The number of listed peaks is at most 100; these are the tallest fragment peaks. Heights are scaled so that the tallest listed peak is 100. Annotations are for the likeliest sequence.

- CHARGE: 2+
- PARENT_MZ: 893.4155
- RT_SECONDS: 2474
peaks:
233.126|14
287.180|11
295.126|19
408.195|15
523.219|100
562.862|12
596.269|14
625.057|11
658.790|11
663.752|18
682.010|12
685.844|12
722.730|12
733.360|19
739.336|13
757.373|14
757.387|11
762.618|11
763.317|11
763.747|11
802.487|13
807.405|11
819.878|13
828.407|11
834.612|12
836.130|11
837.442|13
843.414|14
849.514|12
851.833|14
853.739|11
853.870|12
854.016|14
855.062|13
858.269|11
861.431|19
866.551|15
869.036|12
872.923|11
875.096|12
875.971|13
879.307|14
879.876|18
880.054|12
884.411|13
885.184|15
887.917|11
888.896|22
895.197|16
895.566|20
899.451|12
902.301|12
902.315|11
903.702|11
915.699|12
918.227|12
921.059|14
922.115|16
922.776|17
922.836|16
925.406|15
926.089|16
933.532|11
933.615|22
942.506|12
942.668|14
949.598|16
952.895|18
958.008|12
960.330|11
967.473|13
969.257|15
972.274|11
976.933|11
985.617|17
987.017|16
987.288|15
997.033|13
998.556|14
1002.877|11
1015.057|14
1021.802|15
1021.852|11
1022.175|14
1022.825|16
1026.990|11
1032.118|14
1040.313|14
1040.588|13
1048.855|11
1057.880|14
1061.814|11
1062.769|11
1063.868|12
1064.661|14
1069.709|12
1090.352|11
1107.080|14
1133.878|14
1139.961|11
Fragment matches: y2 +FE (295.126) | y6 (739.336) | y7 +W (925.406) | b3 +PYF (408.195) | b4 +D (523.219) | b6 +PL (733.360) | b7 +Q (861.431) | b13^2 (819.878) | b7-18 (843.414) | a2 (233.126) | parent-18^2 (884.411)
Best match: PYFDPLQWKNSDFE [0.98]
Calculated mass: 1784.8046 Da; Precursor mass error: +6.6 ppm; Cleavages seen: 7 of 13; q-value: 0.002; Measured neutral mass: 1784.816 Da

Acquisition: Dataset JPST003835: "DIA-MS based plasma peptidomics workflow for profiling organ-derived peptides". Derived from Mus musculus. Recorded for this sample: material: cerebellum; extract: endogenous peptide extract. Was there a digestion step? No, the peptides were measured without protease treatment. MS used: timsTOF HT.